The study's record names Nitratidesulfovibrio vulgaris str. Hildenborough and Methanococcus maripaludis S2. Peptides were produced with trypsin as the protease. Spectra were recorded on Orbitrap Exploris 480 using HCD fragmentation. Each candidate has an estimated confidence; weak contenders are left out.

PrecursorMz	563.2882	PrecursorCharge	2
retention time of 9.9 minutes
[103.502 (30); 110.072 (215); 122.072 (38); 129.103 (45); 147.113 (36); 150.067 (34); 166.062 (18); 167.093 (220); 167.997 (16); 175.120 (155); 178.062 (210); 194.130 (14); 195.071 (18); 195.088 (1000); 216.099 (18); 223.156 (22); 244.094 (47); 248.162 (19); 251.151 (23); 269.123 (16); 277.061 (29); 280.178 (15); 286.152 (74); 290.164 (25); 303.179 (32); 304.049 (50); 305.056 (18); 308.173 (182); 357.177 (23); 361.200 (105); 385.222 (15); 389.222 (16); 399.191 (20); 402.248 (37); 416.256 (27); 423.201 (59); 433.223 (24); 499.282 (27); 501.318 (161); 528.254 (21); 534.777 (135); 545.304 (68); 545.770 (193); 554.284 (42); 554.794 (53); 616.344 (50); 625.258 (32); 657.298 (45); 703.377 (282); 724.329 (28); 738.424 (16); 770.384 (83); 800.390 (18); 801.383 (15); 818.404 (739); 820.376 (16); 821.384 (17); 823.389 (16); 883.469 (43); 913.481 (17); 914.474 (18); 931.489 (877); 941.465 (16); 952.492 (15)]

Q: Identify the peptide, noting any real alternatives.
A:
* GHIDSDVVQR | secure

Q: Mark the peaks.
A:
175.120,y1
303.179,y2
402.248,y3
501.318,y4
616.344,y5
703.377,y6
818.404,y7
931.489,y8
534.777,y9++
195.088,b2
308.173,b3
423.201,b4
625.258,b6
724.329,b7
286.152,y2-NH3
385.222,y3-NH3
800.390,y7-H2O
801.383,y7-NH3
913.481,y8-H2O
290.164,b3-H2O
167.093,a2
280.178,a3
554.284,prec-H2O++
223.156,int(HI-CO)
251.151,int(HI)
110.072,imm H

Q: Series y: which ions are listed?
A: y1, y2, y3, y4, y5, y6, y7, y8 and y9.

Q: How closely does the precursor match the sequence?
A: Since the calculated m/z is 563.2860, the error works out to +3.9 ppm.

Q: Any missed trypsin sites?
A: Zero missed sites.

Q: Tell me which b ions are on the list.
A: b2, b3, b4, b6 and b7.